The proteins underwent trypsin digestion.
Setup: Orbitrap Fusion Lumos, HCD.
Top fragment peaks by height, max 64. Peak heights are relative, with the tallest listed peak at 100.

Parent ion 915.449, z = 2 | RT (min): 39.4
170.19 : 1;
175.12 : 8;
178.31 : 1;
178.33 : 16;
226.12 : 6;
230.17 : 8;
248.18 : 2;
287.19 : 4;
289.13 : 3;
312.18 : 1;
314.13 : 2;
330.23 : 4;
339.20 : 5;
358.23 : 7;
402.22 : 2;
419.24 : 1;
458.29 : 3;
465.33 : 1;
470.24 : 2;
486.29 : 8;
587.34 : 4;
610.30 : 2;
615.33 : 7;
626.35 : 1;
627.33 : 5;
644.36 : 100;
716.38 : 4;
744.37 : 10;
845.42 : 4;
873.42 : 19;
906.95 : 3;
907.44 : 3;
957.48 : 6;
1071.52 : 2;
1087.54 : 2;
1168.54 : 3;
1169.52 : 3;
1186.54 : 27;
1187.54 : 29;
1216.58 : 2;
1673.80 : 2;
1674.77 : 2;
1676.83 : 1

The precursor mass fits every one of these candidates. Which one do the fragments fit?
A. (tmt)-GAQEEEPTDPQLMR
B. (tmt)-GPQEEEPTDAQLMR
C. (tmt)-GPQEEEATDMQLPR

A = (tmt)-GAQEEEPTDPQLMR.

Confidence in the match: very strong
Marked peaks: y1 175.12, PQ internal 226.12, tag ion 230.17, b1 287.19, y2-17 289.13, PTD internal 314.13, a2 330.23, PQL internal 339.20, b2 358.23, y3-17 402.22, y3 419.24, a3 458.29, y8-18^2+ 470.24, b3 486.29, a4 587.34, b4 615.33, y5-17 627.33, y5 644.36, a5 716.38, b5 744.37, a6 845.42, b6 873.42, y8 957.48, b8 1071.52, b9-18 1168.54, b9-17 1169.52, b9 1186.54, b9 isotope 1187.54